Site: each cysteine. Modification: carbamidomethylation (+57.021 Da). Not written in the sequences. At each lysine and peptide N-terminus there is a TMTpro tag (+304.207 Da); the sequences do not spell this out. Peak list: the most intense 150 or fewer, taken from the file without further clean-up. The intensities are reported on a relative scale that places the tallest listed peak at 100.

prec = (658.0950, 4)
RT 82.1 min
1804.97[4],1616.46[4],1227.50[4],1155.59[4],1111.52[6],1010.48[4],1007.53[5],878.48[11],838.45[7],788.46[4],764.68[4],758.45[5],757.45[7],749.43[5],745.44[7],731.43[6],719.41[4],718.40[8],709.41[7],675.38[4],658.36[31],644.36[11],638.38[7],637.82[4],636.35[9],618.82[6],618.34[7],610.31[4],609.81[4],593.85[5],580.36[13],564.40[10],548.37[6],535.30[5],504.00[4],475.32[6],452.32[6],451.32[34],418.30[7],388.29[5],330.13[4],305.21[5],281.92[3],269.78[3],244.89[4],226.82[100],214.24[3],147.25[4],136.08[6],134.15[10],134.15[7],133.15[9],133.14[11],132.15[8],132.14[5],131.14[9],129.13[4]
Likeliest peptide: TETLEEQTLEEAIEEEK
Match confidence: high
Elemental formula: C100[13C]14H187N21[15N]4O44
Error: -0.2 ppm
Intensity explained: 38%
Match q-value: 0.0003
Precursor neutral mass: 2628.351 Da
Fragment assignments: 451.32 y1 | 580.36 y2 | 878.48 b5 | 133.14 reporter ion | 134.15 reporter ion | 131.14 reporter ion | 636.35 b3 | 133.15 reporter ion | 132.15 reporter ion | 134.15 reporter ion | 838.45 y4 | 618.34 b3-H2O | 709.41 y3 | 452.32 y1 M+1 | 731.43 b4-H2O | 305.21 whole tag | 535.30 b2 | 749.43 b4 | 132.14 reporter ion | 1007.53 b6 | 330.13 internal-EEA | 129.13 reporter ion

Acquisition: The protease used was trypsin. MS used: Orbitrap Fusion Lumos.